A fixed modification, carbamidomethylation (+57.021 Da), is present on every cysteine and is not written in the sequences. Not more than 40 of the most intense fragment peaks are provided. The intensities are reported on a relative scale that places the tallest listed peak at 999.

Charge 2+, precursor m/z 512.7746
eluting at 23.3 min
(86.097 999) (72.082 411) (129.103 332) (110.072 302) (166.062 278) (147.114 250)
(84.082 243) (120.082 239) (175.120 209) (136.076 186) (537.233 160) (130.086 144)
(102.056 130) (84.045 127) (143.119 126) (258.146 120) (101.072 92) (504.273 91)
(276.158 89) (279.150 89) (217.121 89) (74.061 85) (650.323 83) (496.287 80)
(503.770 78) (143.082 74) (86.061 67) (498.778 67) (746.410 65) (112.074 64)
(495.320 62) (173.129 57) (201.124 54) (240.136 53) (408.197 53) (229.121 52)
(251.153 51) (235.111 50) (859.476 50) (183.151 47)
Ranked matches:
1) (fo)-HLEEIVEK (90%)
Modified residues: formylation on the N-terminus | Formula: C45H73N11O16 | Monoisotopic mass: 1023.5237 Da | Precursor mass error: +10.7 ppm | Bonds covered: 7 of 7 | Organism: Homo sapiens | Residues the ladder does not order: none
Peak labels:
147.114 y1
276.158 y2
746.410 y6
859.476 y7
166.062 b1
279.150 b2
408.197 b3
537.233 b4
650.323 b5
129.103 y1-H2O
130.086 y1-NH3
258.146 y2-H2O
251.153 a2
503.770 prec-H2O²⁺
201.124 internal VE-CO
229.121 internal VE
72.082 V immonium
84.045 E-H2O immonium
84.082 K-NH3 immonium
86.097 L/I immonium
102.056 E immonium
110.072 H immonium
504.273 prec-H2O²⁺ 13C

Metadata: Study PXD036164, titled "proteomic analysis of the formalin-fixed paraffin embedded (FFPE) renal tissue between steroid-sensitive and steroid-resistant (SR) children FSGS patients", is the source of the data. Sample origin: Homo sapiens. The sample was digested using trypsin. The fragmentation method was HCD, and the measurements were made on Q Exactive HF.